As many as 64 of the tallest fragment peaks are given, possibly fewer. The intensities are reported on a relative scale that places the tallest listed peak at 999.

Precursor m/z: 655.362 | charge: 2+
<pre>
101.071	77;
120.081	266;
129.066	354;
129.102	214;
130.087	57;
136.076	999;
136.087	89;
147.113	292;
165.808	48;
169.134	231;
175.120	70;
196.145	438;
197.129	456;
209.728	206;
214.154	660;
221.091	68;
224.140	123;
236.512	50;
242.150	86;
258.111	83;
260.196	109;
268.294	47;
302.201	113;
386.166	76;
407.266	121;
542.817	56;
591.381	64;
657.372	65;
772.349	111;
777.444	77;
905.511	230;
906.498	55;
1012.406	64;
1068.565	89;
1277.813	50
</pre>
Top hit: QIYGADAALFLK
Estimated probability: 99%
Other possibilities: none
Formula: C62H96N14O17
Measured neutral mass: 1308.709 Da
Explained peaks: 136.08 = imm. Y, 214.15 = a2, 129.07 = GA internal, 147.11 = y1, 120.08 = imm. F, 905.51 = y9, 129.10 = y1-18, 224.14 = b2-18, 407.27 = y3, 772.35 = b8-18, 260.20 = y2, 1068.57 = y10, 242.15 = b2, 101.07 = a1, 777.44 = y7, 221.09 = YG internal, 591.38 = y5, 130.09 = y1-17

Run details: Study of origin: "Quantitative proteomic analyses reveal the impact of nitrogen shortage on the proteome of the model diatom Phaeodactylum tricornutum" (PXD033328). This one is from Phaeodactylum tricornutum. 20 µg protein stacked in NuPAGE gel, in-gel trypsin digestion, tip-based strong cation exchange into 4 fractions, C18 desalting; nanoLC (Reprosil C18, 140 min gradient) on Q Exactive HF, data-dependent MS/MS. Sample conditions: strain: Pt1 CCMP2561; material: cells; time: 7 days. The enzyme used for digestion was trypsin. Instrument = Q Exactive HF; fragmentation = HCD.